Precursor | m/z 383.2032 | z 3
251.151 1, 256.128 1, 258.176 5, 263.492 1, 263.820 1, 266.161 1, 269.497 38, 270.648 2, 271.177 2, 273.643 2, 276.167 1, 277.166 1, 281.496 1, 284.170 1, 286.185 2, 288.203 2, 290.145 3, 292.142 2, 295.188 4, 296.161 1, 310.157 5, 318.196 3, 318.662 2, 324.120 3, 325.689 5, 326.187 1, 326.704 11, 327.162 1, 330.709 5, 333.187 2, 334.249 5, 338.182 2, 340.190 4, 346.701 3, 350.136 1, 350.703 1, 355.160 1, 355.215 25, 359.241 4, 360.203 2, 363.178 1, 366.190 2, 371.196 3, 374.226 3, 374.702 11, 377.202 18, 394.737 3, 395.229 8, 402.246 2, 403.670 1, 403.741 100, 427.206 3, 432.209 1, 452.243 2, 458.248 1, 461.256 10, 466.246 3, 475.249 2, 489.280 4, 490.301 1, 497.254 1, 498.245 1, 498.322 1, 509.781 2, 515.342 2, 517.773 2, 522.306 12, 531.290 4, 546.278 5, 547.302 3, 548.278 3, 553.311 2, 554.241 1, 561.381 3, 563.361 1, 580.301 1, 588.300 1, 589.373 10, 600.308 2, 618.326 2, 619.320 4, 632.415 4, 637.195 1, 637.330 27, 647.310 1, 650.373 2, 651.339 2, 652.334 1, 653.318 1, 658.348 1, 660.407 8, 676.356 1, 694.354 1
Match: EPDPGHALRR
Posterior probability: 98%
PTMs: none; Chemical formula: C48H78N18O15; Explained intensity: 51%; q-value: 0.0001; Observed mass: 1146.588 Da; Stretches of unproven order: A7-R10
What each peak is: 258.176 (y4 2+), 269.497 (y7 3+), 292.142 (int PGH), 324.120 (b3-H2O), 326.704 (y5 2+), 340.190 (y9 3+), 346.701 (y6-NH3 2+), 355.215 (y6 2+), 363.178 (int PGHA), 377.202 (parent-H2O 3+), 395.229 (y7-NH3 2+), 403.741 (y7 2+), 461.256 (y8 2+), 509.781 (y9 2+), 515.342 (y4)

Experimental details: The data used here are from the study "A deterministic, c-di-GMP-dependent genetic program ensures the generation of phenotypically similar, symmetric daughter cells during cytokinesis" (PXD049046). The sample was taken from Myxococcus xanthus. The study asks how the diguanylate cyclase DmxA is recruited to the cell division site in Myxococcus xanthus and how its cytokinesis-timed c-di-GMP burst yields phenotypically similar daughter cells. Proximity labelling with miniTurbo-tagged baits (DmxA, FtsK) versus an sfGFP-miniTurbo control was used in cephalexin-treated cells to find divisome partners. Cells with biotin 100 µM and cephalexin 35 µg/ml for 4 h; RIPA lysis, streptavidin bead enrichment, on-bead trypsin digest, C18 desalting; nanoLC C18 40 min gradient, Orbitrap Exploris 480, data-dependent acquisition. Sample details: material: cells; treatment: biotin 100 µM and cephalexin 35 µg/ml; time: 4 h; medium: 1% CTT liquid medium; extract: streptavidin enrichment of biotinylated proteins, on-bead tryptic digest. Proteolysis: trypsin. Fragmentation by HCD; spectra measured on Orbitrap Exploris 480.